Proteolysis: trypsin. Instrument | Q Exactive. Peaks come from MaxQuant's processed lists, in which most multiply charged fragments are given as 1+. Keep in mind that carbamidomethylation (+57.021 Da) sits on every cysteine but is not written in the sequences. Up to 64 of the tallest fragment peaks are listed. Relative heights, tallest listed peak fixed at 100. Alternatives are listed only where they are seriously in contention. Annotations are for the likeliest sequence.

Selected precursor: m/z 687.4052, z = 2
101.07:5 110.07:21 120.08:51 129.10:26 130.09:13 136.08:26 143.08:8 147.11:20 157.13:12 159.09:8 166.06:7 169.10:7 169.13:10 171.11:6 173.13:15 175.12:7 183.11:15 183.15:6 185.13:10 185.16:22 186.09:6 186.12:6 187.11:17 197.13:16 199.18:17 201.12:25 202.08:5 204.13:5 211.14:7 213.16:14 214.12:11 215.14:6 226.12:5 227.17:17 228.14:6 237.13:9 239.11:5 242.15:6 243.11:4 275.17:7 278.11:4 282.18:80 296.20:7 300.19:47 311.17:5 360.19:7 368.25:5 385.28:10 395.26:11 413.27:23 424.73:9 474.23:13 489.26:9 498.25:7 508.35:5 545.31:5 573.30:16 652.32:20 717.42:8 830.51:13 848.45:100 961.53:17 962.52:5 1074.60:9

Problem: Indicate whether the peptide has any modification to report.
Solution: Nope.

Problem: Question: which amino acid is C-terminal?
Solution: K, lysine.

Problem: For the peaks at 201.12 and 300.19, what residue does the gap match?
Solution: The gap comes to 99.07. The residue that fits is valine (V), residue mass 99.07.

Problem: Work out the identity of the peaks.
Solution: 147.11 (y1 +K), 489.26 (y4 +NVE), 652.32 (y5 +Y), 848.45 (y7 +PV), 424.73 (y7 2+), 961.53 (y8 +L), 201.12 (b2 +IS), 300.19 (b3 +V), 413.27 (b4 +I), 129.10 (y1-H2O), 130.09 (y1-NH3), 183.11 (b2-H2O), 282.18 (b3-H2O), 395.26 (b4-H2O), 508.35 (b5-H2O), 173.13 (a2), 385.28 (a4), 169.10 (int(SV-H2O)), 169.13 (int(PV-CO)), 183.15 (int(LP-CO)), 185.16 (int(VI-CO)), 186.12 (int(NV-CO)), 187.11 (int(SV)), 197.13 (int(PV)), 199.18 (int(IL-CO)), 211.14 (int(LP)), 213.16 (int(VI)), 214.12 (int(NV)), 227.17 (int(IL)), 278.11 (int(YN)), 360.19 (int(PVY)), 474.23 (int(PVYN)), 573.30 (int(PVYNV)), 136.08 (Y immonium)

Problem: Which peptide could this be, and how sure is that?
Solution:
* ISVILPVYNVEK	99%

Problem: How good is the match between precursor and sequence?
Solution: With a calculated m/z of 687.4056, the error comes to -0.5 ppm.

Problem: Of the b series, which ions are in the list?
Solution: b2, b3 and b4.